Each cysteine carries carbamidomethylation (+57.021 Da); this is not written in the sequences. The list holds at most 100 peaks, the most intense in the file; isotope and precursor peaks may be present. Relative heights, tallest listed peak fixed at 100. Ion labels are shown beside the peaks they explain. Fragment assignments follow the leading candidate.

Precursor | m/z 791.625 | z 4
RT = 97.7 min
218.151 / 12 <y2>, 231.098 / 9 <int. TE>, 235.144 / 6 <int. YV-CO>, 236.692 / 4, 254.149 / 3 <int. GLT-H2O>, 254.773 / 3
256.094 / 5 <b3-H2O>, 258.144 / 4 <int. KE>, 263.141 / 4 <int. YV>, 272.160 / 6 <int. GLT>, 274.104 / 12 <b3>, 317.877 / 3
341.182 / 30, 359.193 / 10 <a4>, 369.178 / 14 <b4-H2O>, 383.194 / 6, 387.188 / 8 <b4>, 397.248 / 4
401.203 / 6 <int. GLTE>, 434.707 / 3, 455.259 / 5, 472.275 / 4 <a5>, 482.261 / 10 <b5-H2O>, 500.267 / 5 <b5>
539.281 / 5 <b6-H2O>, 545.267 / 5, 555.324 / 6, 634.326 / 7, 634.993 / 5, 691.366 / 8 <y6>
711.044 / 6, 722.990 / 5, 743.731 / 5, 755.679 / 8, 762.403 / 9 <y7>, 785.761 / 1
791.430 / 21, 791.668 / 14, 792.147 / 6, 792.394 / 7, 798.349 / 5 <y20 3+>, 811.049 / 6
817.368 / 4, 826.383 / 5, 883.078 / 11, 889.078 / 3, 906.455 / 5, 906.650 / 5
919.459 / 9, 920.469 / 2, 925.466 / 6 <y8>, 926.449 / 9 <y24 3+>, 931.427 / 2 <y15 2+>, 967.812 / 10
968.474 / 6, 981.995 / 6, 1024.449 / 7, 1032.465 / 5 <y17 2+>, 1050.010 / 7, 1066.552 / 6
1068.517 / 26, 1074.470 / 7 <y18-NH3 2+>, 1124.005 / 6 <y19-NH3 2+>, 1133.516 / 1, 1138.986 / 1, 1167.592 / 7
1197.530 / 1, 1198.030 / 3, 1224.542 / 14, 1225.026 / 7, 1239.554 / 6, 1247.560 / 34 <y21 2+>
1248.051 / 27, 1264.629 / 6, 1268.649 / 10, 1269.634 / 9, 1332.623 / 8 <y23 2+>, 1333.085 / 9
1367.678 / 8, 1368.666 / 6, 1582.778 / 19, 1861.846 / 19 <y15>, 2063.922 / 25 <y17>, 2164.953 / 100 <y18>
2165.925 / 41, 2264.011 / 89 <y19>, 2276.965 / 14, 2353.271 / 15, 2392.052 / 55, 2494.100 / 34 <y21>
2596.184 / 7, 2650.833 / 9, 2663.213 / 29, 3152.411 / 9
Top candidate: ESGLLGLTEVTSDCRYVEDNYATKEDAK (fairly confident, 90%)
PTMs: only the fixed ones
Formula: C133H211N35O52S
Backbone bonds with an ion: 13 of 27
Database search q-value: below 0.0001

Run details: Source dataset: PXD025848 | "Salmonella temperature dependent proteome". Sample from Salmonella enterica subsp. enterica serovar Typhimurium str. 14028S. Conditions of this sample: strain: 14028s (NCTC 12023); genotype: wild type; material: whole cell lysate; treatment: growth temperature 20 °C; medium: LB medium. Proteins were subjected to digestion with trypsin. Measurements were performed with Q Exactive as the instrument.